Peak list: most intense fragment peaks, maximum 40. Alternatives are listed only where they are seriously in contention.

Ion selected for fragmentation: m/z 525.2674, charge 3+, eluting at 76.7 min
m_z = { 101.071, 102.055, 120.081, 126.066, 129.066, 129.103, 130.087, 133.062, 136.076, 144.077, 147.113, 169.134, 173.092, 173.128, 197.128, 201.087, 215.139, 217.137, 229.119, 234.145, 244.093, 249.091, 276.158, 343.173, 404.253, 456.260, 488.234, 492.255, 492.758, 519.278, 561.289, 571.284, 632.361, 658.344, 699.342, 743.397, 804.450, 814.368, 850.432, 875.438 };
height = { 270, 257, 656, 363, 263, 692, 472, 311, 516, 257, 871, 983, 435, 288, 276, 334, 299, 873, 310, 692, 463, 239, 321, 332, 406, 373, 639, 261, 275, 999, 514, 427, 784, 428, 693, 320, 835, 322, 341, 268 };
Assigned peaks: 101.071 is imm. Q, 102.055 is imm. E, 129.103 is y(1)-H2O, 130.087 is y(1)-NH3, 147.113 is y(1), 234.145 is y(2), 343.173 is b(3), 404.253 is y(4), 456.260 is b(4), 519.278 is y(5), 571.284 is b(5), 632.361 is y(6), 699.342 is b(6), 743.397 is y(7)-NH3, 814.368 is b(7)
Rank 1: GERLN[Deamidated]QDQLDAVSK, probability 0.95
PTMs: deamidation on N5
Elemental formula: C64H108N20O26
Mass error: +3.8 ppm
Source protein: Caprin-1 (CAPRIN1, Q14444)
Residues the ladder does not order: G1-R3, A11-V12

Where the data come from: The sample under study is from Homo sapiens. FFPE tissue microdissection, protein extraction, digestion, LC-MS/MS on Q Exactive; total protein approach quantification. Sample details: material: colorectal tissue, microdissected cells (FFPE); clinical group: adenoma. Proteins were cut into peptides with trypsin. The data were collected using HCD fragmentation.